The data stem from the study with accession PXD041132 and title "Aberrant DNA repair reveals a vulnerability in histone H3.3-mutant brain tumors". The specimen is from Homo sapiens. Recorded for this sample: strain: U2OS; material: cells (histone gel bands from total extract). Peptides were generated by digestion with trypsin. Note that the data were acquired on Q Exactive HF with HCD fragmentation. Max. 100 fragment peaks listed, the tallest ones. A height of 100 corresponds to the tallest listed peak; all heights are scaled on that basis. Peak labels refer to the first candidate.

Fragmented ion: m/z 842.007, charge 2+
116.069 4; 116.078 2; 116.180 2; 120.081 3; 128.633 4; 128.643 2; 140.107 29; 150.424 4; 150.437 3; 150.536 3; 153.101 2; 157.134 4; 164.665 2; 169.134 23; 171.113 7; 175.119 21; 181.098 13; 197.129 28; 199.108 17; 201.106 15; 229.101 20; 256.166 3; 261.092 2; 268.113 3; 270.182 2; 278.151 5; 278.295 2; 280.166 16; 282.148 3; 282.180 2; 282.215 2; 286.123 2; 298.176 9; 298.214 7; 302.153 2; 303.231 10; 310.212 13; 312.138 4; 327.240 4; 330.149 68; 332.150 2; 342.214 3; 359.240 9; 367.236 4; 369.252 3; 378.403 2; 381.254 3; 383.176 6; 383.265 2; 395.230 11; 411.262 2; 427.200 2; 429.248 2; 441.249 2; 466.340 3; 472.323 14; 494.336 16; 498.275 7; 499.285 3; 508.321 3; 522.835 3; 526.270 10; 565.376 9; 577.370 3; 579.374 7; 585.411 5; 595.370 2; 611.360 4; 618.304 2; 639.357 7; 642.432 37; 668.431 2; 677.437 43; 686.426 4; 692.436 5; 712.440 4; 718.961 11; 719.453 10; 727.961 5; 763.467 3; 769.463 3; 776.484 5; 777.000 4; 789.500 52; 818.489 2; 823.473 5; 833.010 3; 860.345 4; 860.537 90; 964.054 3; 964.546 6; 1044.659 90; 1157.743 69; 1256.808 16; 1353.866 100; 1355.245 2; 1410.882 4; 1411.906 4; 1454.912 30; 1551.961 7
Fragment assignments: {"175.12": "y1", "359.24": "y2", "472.32": "y3", "585.41": "y4", "642.43": "y5", "789.50": "y6", "860.54": "y7", "1044.66": "y8", "522.84": "y8²⁺", "1157.74": "y9", "579.37": "y9²⁺", "1256.81": "y10", "1353.87": "y11", "677.44": "y11²⁺", "1454.91": "y12", "727.96": "y12²⁺", "1551.96": "y13", "776.48": "y13²⁺", "229.10": "b2", "330.15": "b3", "427.20": "b4", "526.27": "b5", "639.36": "b6", "823.47": "b7", "342.21": "y2-NH3", "718.96": "y12-H2O²⁺", "719.45": "y12-NH3²⁺", "312.14": "b3-H2O", "201.11": "a2", "302.15": "a3", "498.28": "a5", "611.36": "a6", "833.01": "parent-H2O²⁺", "169.13": "PV-CO internal", "171.11": "GI internal", "181.10": "PT-H2O internal", "197.13": "PV internal", "199.11": "PT internal", "256.17": "K(+56.03)A internal", "280.17": "TPV-H2O internal", "298.18": "TPV internal", "298.21": "IK(+56.03) internal", "310.21": "PVI internal", "369.25": "IK(+56.03)A internal", "395.23": "PTPV internal", "411.26": "TPVI internal", "494.34": "PVIK(+56.03) internal", "565.38": "PVIK(+56.03)A internal", "692.44": "PTPVIK(+56.03) internal", "712.44": "PVIK(+56.03)AF internal", "120.08": "immonium F"}
Ranking:
1) MPTPVIK(+56.03)AFGILK(+56.03)R 90%
Formula: C80H135N19O18S
Theoretical neutral mass: 1681.9953 Da
Matched intensity: 85%
Backbone bonds with an ion: 13 of 13
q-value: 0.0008
Protein match: Fumarate hydratase, mitochondrial (FH, P07954)
Taxon: Homo sapiens
Order not shown by the fragments: none